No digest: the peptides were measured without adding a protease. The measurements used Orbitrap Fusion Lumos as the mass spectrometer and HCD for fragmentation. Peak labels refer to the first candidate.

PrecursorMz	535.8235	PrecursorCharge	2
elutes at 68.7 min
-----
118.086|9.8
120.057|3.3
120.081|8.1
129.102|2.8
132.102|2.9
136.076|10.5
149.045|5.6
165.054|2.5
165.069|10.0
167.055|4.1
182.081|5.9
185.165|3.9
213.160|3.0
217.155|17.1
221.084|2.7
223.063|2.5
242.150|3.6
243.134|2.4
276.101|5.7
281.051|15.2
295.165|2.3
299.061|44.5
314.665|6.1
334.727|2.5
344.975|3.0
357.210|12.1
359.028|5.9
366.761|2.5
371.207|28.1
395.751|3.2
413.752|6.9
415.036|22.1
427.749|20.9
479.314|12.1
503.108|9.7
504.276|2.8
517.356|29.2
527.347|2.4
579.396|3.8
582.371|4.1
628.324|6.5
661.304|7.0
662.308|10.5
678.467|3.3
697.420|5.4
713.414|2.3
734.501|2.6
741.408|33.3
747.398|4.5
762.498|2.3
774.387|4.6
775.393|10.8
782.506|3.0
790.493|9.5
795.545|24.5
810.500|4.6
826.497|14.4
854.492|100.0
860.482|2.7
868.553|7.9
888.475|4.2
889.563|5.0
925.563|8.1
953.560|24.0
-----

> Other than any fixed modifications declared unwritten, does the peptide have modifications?
Reportable modification: yes; oxidation on M1.

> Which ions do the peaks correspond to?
{"y(1) +V": 118.09, "y(2) +V": 217.16, "y(7)": 795.55, "b(2) +M(+15.99)Q": 276.10, "b(5) +PRV": 628.32, "b(5)^2+": 314.67, "b(6) +L": 741.41, "b(6)^2+": 371.21, "b(7) +L": 854.49, "b(7)^2+": 427.75, "b(8) +V": 953.56, "b(7)-CH4SO": 790.49, "b(8)-CH4SO": 889.56, "a(6)": 713.41, "a(7)": 826.50, "a(8)": 925.56, "int VL-CO": 185.17, "int VL": 213.16, "int PRVLL": 579.40, "int PRVLLV": 678.47}

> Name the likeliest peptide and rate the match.
M(+15.99)QPRVLLVV
Confidence in the match: almost certain

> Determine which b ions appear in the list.
b2, b5, b6, b7 and b8.

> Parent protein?
Apolipoprotein C-III (APOC3, P02656), residues 1 to 9.

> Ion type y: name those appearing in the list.
y1, y2 and y7.

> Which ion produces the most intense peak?
At m/z 854.492 the ion is b(7), which denotes the first 7 residues (MQPRVLL), charge 1+.